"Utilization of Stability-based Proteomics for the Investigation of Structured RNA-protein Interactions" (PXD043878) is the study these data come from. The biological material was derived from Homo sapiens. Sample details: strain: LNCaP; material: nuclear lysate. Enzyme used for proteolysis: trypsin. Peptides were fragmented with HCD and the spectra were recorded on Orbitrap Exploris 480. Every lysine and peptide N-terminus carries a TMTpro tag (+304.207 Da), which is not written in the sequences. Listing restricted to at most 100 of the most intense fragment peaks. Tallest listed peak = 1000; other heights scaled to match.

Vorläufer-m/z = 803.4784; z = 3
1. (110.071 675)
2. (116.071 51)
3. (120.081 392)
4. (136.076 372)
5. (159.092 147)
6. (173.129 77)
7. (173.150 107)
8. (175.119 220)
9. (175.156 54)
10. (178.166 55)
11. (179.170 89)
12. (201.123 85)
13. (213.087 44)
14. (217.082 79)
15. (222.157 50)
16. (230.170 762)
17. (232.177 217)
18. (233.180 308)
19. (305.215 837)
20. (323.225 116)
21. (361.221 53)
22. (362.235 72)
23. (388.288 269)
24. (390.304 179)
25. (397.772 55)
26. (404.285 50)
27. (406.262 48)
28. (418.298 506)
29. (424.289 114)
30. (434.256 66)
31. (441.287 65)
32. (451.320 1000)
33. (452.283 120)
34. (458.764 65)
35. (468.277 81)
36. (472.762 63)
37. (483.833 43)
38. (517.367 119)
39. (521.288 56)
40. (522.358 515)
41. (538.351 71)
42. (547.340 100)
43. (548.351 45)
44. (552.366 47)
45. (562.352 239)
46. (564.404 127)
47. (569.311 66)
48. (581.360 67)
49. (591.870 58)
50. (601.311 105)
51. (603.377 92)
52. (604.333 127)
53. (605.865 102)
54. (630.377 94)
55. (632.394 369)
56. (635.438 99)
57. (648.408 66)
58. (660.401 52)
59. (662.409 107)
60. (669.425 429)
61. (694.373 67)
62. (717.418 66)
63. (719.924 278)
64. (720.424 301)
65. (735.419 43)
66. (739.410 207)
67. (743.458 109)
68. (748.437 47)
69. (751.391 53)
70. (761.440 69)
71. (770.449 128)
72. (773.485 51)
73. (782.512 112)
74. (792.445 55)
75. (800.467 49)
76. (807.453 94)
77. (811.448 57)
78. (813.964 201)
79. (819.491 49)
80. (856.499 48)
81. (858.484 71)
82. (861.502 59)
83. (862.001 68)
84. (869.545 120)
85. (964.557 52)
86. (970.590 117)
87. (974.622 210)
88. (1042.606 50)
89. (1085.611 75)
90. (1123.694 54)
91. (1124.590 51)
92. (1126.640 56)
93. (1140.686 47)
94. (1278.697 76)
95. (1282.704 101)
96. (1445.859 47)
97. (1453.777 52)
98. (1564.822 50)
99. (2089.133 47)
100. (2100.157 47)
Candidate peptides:
  GKSLESLDTSLFAK (99%)
Mods: only the fixed ones; Molecular formula: C90[13C]21H185N19[15N]6O32; Precursor mass error: -0.4 ppm; Matched intensity: 38%; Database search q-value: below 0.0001; Protein: Splicing factor 3A subunit 3 (SF3A3, Q12874); Residues: 290-303; Residues whose order the peaks leave open: L4-E5
Peak labels:
- 451.32: y1
- 522.36: y2
- 669.43: y3
- 782.51: y4
- 869.55: y5
- 970.59: y6
- 1085.61: y7
- 362.24: b1
- 397.77: b2^2
- 441.29: b3^2
- 1123.69: b5
- 562.35: b5^2
- 605.87: b6^2
- 662.41: b7^2
- 719.92: b8^2
- 770.45: b9^2
- 813.96: b10^2
- 761.44: b9-H2O^2
- 861.50: b11-H2O^2
- 862.00: b11-NH3^2
- 120.08: imm. F
- 305.22: intact tag
- 720.42: b8^2 13C